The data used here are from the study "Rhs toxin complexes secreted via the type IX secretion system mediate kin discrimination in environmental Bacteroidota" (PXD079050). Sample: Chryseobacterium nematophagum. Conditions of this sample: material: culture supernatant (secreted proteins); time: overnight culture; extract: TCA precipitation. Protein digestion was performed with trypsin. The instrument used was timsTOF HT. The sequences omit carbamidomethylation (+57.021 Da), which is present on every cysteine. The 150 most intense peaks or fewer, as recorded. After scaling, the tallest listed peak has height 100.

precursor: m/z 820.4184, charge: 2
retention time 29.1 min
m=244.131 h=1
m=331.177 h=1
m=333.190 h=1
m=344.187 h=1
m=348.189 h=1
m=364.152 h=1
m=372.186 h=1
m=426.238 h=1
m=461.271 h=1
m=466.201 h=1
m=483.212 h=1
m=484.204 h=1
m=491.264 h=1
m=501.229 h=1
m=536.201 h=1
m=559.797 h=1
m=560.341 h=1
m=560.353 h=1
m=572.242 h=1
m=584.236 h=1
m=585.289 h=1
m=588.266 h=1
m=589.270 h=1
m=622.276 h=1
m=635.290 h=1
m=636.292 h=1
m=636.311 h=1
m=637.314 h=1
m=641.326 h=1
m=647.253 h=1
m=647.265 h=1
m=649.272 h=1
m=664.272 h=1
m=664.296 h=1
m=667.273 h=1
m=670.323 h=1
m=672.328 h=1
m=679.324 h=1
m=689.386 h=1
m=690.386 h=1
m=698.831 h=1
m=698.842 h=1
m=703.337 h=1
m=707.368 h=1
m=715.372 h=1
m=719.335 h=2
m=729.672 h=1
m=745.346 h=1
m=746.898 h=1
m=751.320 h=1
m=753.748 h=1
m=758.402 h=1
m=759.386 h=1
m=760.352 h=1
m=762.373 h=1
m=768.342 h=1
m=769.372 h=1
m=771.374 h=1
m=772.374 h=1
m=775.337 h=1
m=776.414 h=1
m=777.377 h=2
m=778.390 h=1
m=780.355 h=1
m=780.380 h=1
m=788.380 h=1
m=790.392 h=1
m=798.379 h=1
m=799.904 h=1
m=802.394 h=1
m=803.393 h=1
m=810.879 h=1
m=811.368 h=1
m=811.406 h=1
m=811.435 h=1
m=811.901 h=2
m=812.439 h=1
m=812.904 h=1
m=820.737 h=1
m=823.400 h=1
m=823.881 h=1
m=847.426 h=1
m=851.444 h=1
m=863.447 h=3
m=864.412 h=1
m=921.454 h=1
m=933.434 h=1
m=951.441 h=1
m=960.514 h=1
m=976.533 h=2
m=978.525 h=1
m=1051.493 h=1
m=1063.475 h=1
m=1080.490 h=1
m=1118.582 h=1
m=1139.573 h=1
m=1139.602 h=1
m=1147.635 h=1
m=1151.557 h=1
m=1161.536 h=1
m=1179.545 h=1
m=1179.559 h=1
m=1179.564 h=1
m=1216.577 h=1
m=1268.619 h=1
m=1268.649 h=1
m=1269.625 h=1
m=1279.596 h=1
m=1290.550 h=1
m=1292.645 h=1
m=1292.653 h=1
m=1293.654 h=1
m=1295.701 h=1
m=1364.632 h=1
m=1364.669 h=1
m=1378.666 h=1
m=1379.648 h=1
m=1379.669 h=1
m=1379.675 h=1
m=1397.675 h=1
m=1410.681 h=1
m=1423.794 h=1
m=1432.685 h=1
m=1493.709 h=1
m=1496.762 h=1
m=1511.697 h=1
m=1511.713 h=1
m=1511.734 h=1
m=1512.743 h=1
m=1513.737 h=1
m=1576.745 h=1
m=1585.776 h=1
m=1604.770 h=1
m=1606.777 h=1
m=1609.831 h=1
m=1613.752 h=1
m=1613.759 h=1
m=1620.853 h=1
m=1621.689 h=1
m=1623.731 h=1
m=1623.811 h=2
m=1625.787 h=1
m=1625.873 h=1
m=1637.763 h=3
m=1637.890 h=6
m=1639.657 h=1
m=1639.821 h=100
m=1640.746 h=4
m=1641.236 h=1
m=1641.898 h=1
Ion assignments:
348.189 y3
461.271 y4
560.341 y5
689.386 y6
776.414 y7
863.447 y8
976.533 y9
1139.602 y10
1268.649 y11
1397.675 y12
1511.734 y13
372.186 b3
501.229 b4
664.296 b5
777.377 b6
864.412 b7
951.441 b8
1080.490 b9
1179.545 b10
1292.645 b11
1379.648 b12
1493.709 b13
244.131 y2-17
758.402 y7-18
759.386 y7-17
483.212 b4-18
484.204 b4-17
647.265 b5-17
760.352 b6-17
933.434 b8-18
1063.475 b9-17
1161.536 b10-18
344.187 a3
1151.557 a10
811.406 p-18^2
811.901 p-17^2
1639.821 p
690.386 y6 M+1
1293.654 b11 M+1
1512.743 y13 M+1
1513.737 y13 M+2
Sequences that fit:
1) KNEEYISSEVLSNK [90%]
Modified residues: none; Theoretical neutral mass: 1638.8101 Da; Precursor mass error: +7.4 ppm; Backbone bonds with an ion: 13 of 13; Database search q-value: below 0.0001; From protein: Isoleucine--tRNA ligase (ileS, A0A3M7TE46); Position in protein: 1089-1102; Taxon: Chryseobacterium nematophagum